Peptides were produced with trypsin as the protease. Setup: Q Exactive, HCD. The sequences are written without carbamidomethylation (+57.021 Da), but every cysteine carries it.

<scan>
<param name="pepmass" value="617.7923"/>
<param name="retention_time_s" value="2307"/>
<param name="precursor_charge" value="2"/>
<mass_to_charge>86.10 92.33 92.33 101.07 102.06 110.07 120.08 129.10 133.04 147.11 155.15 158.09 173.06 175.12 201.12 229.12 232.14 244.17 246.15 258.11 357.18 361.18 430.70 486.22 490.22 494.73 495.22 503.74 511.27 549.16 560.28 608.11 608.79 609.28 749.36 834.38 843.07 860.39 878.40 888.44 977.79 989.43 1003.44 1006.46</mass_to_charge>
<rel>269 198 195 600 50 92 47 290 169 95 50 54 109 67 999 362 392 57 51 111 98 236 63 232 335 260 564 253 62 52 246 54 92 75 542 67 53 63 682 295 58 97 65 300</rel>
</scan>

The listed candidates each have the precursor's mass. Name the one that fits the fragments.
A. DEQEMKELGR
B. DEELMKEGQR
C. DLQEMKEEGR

C, which is DLQEMKEEGR. For the b and y ions, the match counts are 4 for A, 2 for B and 13 for C.

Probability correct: 99%
Ion assignments: a2 = 201.12 | y7 = 878.40 | imm Q = 101.07 | y8-NH3^2+ = 495.22 | y6 = 749.36 | y2 = 232.14 | b2 = 229.12 | y4 = 490.22 | y8 = 1006.46 | imm L/I = 86.10 | y8-H2O^2+ = 494.73 | y8^2+ = 503.74 | y9^2+ = 560.28 | y3 = 361.18 | b4 = 486.22 | internal-QE = 258.11 | b3 = 357.18 | y8-NH3 = 989.43 | precursor-H2O^2+ = 608.79 | precursor-NH3^2+ = 609.28 | y1 = 175.12 | b8 = 1003.44 | y7-H2O = 860.39 | y7-H2O^2+ = 430.70 | y1-NH3 = 158.09 | imm E = 102.06